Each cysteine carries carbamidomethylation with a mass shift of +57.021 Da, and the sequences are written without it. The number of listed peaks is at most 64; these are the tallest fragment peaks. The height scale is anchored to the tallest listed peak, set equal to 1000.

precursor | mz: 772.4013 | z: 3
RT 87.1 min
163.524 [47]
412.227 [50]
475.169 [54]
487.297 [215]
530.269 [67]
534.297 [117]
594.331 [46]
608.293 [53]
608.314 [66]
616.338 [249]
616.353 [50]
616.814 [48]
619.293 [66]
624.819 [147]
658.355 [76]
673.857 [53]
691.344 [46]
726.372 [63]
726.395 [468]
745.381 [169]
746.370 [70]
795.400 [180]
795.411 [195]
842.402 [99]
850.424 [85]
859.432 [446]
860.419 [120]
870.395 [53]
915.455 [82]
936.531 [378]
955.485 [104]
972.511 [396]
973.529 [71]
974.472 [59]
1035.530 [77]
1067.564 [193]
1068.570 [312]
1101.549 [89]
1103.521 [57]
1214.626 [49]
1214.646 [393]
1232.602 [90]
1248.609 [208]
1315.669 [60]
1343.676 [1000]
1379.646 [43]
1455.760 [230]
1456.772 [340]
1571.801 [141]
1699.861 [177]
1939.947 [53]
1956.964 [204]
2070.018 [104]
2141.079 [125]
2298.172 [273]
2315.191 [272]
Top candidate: RPFEPVPIMFELNEEQIAR
Probability correct: 99%
Modified residues: none
Formula: C105H163N27O30S
Monoisotopic mass: 2314.1780 Da
Error: +1.8 ppm
Bonds covered: 14 of 18
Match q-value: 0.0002
Precursor neutral mass: 2314.182 Da
Fragment ions: 487.297 y(4), 616.338 y(5), 745.381 y(6), 859.432 y(7), 972.511 y(8), 1101.549 y(9), 1248.609 y(10), 624.819 y(10) 2+, 1379.646 y(11), 795.400 y(13) 2+, 530.269 b(4), 726.395 b(6), 412.227 b(7) 2+, 936.531 b(8), 1067.564 b(9), 534.297 b(9) 2+, 1214.646 b(10), 1343.676 b(11), 1456.772 b(12), 1699.861 b(14), 850.424 b(14) 2+, 1956.964 b(16), 2070.018 b(17), 1035.530 b(17) 2+, 2141.079 b(18), 842.402 y(7)-NH3, 955.485 y(8)-NH3, 1571.801 y(13)-H2O, 1939.947 b(16)-NH3, 2315.191 p

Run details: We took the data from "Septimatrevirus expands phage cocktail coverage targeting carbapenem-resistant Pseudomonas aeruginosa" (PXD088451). Proteins extracted in SDT buffer at 95°C, FASP digestion with trypsin, peptides extracted with formic acid/acetonitrile into PEG-preloaded vials; nanoLC (RSLC, 2-column, 108 min) DDA on timsTOF HT. Cleaved with trypsin. The measurements were made on timsTOF HT.